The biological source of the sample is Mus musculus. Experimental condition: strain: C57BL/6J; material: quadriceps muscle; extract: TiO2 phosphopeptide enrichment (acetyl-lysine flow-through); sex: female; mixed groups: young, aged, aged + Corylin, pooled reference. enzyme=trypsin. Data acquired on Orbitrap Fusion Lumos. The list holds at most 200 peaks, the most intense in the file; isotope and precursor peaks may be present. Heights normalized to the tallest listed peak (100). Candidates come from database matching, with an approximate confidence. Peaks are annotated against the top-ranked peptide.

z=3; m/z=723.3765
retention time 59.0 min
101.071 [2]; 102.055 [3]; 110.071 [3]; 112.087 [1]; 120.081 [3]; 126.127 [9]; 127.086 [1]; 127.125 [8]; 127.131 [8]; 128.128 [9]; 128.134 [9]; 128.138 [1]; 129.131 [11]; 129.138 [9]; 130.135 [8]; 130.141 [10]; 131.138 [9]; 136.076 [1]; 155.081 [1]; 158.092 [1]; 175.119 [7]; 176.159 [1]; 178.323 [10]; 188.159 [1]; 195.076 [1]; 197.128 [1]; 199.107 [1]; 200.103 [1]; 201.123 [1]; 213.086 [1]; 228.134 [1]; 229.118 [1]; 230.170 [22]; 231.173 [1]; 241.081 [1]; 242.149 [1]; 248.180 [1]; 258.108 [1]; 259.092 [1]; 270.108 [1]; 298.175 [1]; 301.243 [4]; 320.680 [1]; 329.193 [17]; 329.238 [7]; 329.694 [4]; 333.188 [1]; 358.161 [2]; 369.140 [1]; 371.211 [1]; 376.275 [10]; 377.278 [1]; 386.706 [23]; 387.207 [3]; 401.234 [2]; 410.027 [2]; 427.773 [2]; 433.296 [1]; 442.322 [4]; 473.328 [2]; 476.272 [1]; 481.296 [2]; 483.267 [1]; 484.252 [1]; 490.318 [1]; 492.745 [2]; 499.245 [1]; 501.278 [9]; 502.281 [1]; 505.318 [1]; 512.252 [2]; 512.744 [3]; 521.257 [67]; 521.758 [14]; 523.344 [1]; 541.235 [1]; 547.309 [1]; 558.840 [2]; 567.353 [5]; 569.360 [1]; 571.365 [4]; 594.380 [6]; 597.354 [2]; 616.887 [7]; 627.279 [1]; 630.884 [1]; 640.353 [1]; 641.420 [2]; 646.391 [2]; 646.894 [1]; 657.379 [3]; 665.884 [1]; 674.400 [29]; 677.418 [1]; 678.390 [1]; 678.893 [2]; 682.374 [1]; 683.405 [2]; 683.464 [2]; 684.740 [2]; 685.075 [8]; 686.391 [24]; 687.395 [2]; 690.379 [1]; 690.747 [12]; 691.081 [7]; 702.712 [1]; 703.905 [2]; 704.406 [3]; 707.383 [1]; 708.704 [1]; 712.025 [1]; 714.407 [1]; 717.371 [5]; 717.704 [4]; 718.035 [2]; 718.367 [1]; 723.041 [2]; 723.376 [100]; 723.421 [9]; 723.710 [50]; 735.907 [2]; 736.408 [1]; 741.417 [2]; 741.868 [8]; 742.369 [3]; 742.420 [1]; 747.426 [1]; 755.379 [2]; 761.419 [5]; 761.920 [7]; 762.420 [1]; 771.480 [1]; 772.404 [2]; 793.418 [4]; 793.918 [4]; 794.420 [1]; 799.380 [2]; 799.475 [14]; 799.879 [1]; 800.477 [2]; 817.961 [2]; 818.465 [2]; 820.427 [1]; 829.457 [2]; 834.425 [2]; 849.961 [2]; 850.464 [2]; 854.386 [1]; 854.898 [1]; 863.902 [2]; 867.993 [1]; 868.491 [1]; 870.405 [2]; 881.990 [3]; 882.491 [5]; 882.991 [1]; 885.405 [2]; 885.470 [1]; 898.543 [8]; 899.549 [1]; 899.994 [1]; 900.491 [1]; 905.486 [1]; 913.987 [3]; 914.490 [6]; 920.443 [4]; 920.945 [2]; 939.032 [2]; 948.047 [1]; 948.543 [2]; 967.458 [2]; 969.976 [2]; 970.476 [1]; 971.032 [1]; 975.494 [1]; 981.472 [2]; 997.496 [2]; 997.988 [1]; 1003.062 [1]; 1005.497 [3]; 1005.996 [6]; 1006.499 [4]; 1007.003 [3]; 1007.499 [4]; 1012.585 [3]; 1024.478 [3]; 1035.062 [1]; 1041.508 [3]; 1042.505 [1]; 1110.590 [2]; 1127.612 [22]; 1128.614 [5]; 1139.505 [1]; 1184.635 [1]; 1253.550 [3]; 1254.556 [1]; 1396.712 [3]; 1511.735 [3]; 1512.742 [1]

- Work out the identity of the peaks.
  112.09 → imm R-NH3
126.13 → reporter ion
127.09 → int(GP-CO)
127.13 → reporter ion
127.13 → reporter ion
128.13 → reporter ion
128.13 → reporter ion
128.14 → reporter ion
129.13 → reporter ion
129.14 → reporter ion
130.14 → reporter ion
130.14 → reporter ion
131.14 → reporter ion
155.08 → int(GP)
158.09 → y(1)-NH3
175.12 → y(1)
201.12 → int(DL-CO)
213.09 → int(PD)
229.12 → int(DL)
230.17 → whole tag
231.17 → whole tag isotope
270.11 → int(DGP)
301.24 → a(1)
320.68 → y(6)-NH3²⁺
329.19 → y(6)²⁺
329.24 → b(1)
329.69 → y(6)²⁺ isotope
333.19 → y(3)
358.16 → int(LQ[+0.9840]D)
386.71 → y(7)²⁺
387.21 → y(7)²⁺ isotope
442.32 → b(2)
483.27 → y(5)-H2O
484.25 → y(5)-NH3
492.75 → y(9)²⁺
501.28 → y(5)
502.28 → y(5) isotope
512.25 → y(10)-H2O²⁺
512.74 → y(10)-NH3²⁺
521.26 → y(10)²⁺
521.76 → y(10)²⁺ isotope
571.37 → b(3)
627.28 → y(12)-NH3²⁺
640.35 → y(6)-NH3
657.38 → y(6)
686.39 → b(4)
687.40 → b(4) isotope
717.37 → parent-H2O³⁺
717.70 → parent-H2O³⁺ isotope
718.04 → parent-H2O³⁺ 2nd isotope
718.37 → parent-H2O³⁺ 3rd isotope
723.38 → parent³⁺
723.71 → parent³⁺ isotope
741.87 → y(14)²⁺
742.37 → y(14)²⁺ isotope
755.38 → y(7)-NH3
771.48 → a(5)
772.40 → y(7)
799.38 → y(15)²⁺
799.48 → b(5)
799.88 → y(15)²⁺ isotope
800.48 → b(5) isotope
834.43 → b(13)²⁺
863.90 → y(16)²⁺
870.41 → y(8)-NH3
898.54 → b(6)
899.55 → b(6) isotope
920.44 → y(17)²⁺
920.95 → y(17)²⁺ isotope
967.46 → y(9)-NH3
997.50 → b(17)²⁺
1012.59 → b(7)
1024.48 → y(10)-NH3
1041.51 → y(10)
1042.51 → y(10) isotope
1110.59 → b(8)-NH3
1127.61 → b(8)
1128.61 → b(8) isotope
1139.51 → y(11)-NH3
1184.64 → b(9)
1253.55 → y(12)-NH3
1254.56 → y(12)-NH3 isotope
1396.71 → b(11)
1511.74 → b(12)
1512.74 → b(12) isotope

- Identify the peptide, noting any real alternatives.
  [+229.1629]-VLQ[+0.9840]DLVNDGPDDRPAGTR
Confidence: very high, 99%

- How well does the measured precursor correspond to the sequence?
  Theory gives m/z 723.3763; the error is then +0.2 ppm.

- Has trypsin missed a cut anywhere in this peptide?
  Missed sites: 0.

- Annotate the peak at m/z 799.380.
  m/z 799.380: y(15)²⁺, the last 15 residues (DLVNDGPDDRPAGTR), charge 2+.

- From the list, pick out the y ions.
  y1, y3, y5, y6, y7, y9, y10, y14, y15, y16 and y17.